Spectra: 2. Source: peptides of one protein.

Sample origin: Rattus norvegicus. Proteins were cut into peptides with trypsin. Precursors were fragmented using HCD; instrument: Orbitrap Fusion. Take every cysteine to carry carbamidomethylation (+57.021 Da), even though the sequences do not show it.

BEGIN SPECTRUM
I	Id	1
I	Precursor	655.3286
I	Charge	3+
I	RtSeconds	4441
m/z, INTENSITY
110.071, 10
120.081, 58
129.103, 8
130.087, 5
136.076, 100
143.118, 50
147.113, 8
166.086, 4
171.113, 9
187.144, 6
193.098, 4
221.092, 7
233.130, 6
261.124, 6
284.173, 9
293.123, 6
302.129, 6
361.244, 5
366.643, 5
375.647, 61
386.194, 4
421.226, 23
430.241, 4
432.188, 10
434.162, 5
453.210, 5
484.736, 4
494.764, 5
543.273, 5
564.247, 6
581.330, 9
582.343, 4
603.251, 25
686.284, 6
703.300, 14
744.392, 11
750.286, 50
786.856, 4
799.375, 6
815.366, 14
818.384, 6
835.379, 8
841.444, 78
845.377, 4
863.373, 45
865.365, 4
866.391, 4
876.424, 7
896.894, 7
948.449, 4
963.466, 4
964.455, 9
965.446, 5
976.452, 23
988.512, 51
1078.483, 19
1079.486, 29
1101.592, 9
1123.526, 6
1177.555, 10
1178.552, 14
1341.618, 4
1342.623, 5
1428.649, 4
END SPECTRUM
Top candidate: HSYSQM[Oxidation]LLFPYGYTIK (prob. 99%)
Assigned peaks: 147.113 y1 +K | 361.244 y3 +TI | 581.330 y5 +GY | 744.392 y6 +Y | 841.444 y7 +P | 421.226 y7 2+ | 988.512 y8 +F | 494.764 y8 2+ | 1101.592 y9 +L | 603.251 b5 | 302.129 b5 2+ | 750.286 b6 +M[Oxidation] | 375.647 b6 2+ | 863.373 b7 +L | 432.188 b7 2+ | 976.452 b8 +L | 1123.526 b9 +F | 129.103 y1-H2O | 130.087 y1-NH3 | 293.123 b5-H2O 2+ | 686.284 b6-CH4SO | 366.643 b6-H2O 2+ | 799.375 b7-CH4SO | 835.379 a7 | 193.098 int(YG-CO) | 221.092 int(YG) | 233.130 int(M[Oxidation]L-CO) | 261.124 int(M[Oxidation]L) | 110.071 imm(H) | 120.081 imm(F) | 136.076 imm(Y)

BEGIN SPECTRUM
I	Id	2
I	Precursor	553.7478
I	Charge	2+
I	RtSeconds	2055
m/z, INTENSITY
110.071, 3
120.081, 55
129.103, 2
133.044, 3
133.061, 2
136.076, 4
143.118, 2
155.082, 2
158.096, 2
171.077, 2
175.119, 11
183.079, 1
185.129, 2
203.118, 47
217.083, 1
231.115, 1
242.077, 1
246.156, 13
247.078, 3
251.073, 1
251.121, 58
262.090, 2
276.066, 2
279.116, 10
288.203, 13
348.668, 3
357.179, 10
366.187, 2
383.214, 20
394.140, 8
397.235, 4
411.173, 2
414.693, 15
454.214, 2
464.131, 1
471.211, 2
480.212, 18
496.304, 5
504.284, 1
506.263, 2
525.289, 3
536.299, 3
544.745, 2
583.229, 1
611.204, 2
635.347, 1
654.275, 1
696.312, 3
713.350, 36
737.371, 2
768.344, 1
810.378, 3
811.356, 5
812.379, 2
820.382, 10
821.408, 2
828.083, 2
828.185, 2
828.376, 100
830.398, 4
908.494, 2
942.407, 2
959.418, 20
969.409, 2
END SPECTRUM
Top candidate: FMDCGIHAR (prob. 99%)
Assigned peaks: 175.119 y1 +R | 246.156 y2 +A | 383.214 y3 +H | 496.304 y4 +I | 713.350 y6 +CG | 357.179 y6 2+ | 828.376 y7 +D | 414.693 y7 2+ | 959.418 y8 +M | 480.212 y8 2+ | 279.116 b2 +FM | 394.140 b3 +D | 366.187 y3-NH3 | 536.299 y5-NH3 | 348.668 y6-NH3 2+ | 811.356 y7-NH3 | 471.211 y8-H2O 2+ | 251.121 a2 | 544.745 p-H2O 2+ | 276.066 int(DC) | 110.071 imm(H) | 120.081 imm(F) | 133.044 imm(C(cam))

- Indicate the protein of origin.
  Mast cell carboxypeptidase A (Cpa3, P21961).

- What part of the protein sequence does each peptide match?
  FMDCGIHAR (165-173), HSYSQMLLFPYGYTIK (299-314).

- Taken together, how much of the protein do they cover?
  6% of the protein: 25 of 412 residues.